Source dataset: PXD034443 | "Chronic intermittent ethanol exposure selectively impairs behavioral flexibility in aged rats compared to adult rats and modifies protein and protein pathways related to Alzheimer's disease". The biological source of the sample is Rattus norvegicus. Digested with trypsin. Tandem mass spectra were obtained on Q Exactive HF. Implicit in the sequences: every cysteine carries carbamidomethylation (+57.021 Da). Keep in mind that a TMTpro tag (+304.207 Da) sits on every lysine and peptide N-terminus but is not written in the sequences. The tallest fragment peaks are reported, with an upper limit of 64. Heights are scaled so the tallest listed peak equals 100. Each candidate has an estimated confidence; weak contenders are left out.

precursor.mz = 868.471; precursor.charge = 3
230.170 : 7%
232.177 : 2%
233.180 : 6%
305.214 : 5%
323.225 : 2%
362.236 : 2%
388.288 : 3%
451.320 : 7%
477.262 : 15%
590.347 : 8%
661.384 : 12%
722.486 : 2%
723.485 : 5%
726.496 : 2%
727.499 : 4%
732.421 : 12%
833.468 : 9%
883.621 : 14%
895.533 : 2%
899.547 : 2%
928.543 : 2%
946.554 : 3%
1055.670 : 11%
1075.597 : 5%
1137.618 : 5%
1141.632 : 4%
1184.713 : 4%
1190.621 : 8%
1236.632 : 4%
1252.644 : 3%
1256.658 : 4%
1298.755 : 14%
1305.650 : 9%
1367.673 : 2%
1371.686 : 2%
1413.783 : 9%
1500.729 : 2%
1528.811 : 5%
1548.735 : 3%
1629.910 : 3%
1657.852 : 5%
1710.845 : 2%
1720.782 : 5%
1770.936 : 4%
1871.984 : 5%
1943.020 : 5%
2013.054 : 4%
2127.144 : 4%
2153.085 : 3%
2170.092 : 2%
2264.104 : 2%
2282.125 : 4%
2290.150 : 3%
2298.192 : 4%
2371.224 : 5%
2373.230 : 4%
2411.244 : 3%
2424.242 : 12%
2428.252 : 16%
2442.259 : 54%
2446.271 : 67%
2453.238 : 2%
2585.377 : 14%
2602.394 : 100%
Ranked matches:
* GDIAATLEDDNEGDKK [secure]
Chemical formula: C92[13C]21H186N22[15N]6O40; Bond coverage: 14 of 15; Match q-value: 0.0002; Observed mass: 2602.391 Da
Annotated peaks: 305.21 [cleaved tag], 362.24 [b1], 451.32 [y1], 477.26 [b2], 590.35 [b3], 661.38 [b4], 732.42 [b5], 833.47 [b6], 883.62 [y2], 928.54 [b7-18], 946.55 [b7], 1055.67 [y4], 1075.60 [b8], 1184.71 [y5], 1190.62 [b9], 1298.76 [y6], 1305.65 [b10], 1413.78 [y7], 1528.81 [y8], 1548.74 [b12], 1657.85 [y9], 1720.78 [b14], 1770.94 [y10], 1871.98 [y11], 1943.02 [y12], 2127.14 [y14], 2153.09 [b15]